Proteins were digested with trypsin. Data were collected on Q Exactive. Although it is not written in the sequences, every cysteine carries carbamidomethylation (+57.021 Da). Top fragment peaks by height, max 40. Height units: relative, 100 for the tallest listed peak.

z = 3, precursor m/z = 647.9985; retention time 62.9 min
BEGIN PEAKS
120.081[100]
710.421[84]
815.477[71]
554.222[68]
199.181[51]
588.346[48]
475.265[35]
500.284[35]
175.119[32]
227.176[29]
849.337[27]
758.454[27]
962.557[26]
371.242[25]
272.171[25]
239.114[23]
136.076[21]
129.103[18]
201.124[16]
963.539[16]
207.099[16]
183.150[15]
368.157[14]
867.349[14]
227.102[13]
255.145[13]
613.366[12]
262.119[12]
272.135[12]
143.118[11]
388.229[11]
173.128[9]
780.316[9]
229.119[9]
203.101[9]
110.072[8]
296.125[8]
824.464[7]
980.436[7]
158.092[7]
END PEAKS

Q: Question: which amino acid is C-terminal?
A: Residue: arginine (R).

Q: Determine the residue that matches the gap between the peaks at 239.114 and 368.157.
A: For a gap of 129.043, the match is glutamate (E), with residue mass 129.043.

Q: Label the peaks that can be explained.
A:
- y1, 175.119
- y3, 388.229
- y4, 475.265
- y5, 588.346
- y7, 758.454
- y8, 815.477
- b2, 239.114
- b3, 368.157
- b5, 554.222
- b7, 780.316
- b8, 867.349
- b9, 980.436
- y1-NH3, 158.092
- y2-NH3, 272.135
- b8-H2O, 849.337
- int. SI-CO, 173.128
- int. II-CO, 199.181
- int. SI, 201.124
- int. PE, 227.102
- int. II, 227.176
- int. FGG, 262.119
- immonium H, 110.072
- immonium F, 120.081

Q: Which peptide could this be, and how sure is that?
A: THEADPESIFGGIISVNR [90%]

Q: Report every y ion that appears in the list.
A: y1, y3, y4, y5, y7 and y8.

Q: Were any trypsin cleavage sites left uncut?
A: No, none.